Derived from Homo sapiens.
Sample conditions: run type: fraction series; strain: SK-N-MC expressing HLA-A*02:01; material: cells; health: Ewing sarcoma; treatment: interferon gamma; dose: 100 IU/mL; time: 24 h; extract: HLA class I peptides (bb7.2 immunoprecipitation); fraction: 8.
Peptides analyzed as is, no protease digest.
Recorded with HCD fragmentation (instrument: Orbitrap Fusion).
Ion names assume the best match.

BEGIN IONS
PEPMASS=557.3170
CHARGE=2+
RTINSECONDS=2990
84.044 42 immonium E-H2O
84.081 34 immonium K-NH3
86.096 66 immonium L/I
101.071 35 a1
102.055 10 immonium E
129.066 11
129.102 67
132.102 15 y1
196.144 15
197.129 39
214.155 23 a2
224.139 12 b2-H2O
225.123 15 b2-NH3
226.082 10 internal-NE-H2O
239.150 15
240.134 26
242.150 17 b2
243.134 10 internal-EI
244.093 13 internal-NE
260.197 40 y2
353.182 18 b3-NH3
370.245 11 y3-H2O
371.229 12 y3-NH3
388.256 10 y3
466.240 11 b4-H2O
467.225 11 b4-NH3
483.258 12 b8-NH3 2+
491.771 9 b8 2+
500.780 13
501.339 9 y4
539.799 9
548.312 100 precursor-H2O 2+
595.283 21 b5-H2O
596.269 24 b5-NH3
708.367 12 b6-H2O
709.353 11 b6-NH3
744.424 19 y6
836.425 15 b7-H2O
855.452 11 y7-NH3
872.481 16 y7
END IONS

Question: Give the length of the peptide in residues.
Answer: A total of 9 residues.

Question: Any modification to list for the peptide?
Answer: None to report.

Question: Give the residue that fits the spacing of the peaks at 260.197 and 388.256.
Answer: Subtraction gives 128.059, which matches the residue mass of glutamine (Q) (128.059).

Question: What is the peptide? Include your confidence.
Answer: {"QLQNEIQKL": 0.99}

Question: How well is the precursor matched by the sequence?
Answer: Theoretical m/z 557.3168; mass error +0.4 ppm.

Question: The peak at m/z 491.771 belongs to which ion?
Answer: Peak at m/z 491.771, assigned b8 2+: the first 8 residues (QLQNEIQK), charge 2+.